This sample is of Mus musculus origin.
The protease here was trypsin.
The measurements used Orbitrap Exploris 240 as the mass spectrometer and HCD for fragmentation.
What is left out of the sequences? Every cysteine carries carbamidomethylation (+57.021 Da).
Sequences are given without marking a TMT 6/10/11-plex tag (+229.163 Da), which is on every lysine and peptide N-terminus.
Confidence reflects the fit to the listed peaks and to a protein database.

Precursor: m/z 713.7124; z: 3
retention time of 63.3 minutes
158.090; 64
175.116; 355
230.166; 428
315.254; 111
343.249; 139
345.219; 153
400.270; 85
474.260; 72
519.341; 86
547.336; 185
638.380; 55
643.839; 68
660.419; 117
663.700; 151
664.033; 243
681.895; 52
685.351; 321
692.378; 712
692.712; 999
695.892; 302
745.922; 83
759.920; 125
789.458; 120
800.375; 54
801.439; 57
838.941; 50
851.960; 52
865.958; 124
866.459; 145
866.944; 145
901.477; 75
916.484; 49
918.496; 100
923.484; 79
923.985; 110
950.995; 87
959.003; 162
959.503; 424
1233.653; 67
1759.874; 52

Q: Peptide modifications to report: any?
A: Yes, it carries oxidation on M10.

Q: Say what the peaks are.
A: y1-17 (158.090); y1 (175.116); cleaved tag (230.166); a1 (315.254); b1 (343.249); y3 (345.219); b2 (400.270); y4 (474.260); a3 (519.341); b3 (547.336); b7^2 (638.380); b4 (660.419); y6-64 (685.351); precursor-64^3 (692.378); precursor-64^3 13C (692.712); b8^2 (695.892); b9^2 (759.920); b5 (789.458); y7-64 (800.375); b6 (918.496)

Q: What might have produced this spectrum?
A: LGFLEEKDQM(ox)EAVR
Certainty: near certain